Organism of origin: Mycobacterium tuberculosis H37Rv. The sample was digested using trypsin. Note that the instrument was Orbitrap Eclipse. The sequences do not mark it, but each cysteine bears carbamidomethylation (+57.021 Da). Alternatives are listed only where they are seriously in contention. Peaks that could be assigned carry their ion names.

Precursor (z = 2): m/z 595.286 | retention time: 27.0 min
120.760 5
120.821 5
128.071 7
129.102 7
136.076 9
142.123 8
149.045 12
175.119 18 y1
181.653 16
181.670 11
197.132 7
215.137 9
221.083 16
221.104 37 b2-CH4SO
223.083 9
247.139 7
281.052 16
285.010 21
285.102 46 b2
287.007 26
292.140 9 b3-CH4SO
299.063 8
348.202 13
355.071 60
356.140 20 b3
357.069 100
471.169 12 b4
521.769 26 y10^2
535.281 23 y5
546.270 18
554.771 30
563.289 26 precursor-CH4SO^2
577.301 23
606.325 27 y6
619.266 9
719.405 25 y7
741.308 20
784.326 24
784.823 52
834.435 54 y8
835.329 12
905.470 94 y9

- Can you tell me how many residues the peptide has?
  Peptide length = 11 residues.

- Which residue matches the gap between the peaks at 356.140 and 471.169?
  The gap is 115.029, which matches aspartate (D), residue mass 115.027.

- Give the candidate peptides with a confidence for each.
  1. M[+15.9949]HADLAATTSR, 99%

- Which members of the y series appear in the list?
  y1, y5, y6, y7, y8, y9 and y10.

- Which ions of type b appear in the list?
  b2, b3 and b4.